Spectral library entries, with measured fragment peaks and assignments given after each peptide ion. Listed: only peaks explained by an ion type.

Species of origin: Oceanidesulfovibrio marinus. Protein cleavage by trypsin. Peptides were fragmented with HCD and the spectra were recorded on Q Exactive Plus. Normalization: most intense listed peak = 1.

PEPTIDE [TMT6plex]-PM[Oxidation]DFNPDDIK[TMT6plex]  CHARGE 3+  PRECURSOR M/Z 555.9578
120.0808, 0.685 [imm F]
185.0919, 0.078 [PD-28 internal]
213.0867, 0.370 [PD internal]
230.1697, 0.198 [cleaved tag]
262.1177, 0.045 [FN internal]
328.1130, 0.304 [PDD internal]
376.2749, 1.000 [y1]
399.7314, 0.058 [y5-18^2]
408.7365, 0.280 [y5^2]
410.2594, 0.027 [b2-64]
474.2582, 0.094 [b2]
489.3590, 0.404 [y2]
525.2870, 0.198 [b3-64]
589.2845, 0.447 [b3]
604.3848, 0.423 [y3]
672.3575, 0.031 [b4-64]
701.4019, 0.053 [y4-18]
718.3434, 0.089 [b4-18]
719.4124, 0.200 [y4]
736.3522, 0.177 [b4]
786.3936, 0.238 [b5-64]
798.4531, 0.075 [y5-18]
816.4654, 0.198 [y5]
822.3976, 0.048 [a5]
850.3965, 0.374 [b5]
Assignment confidence: near certain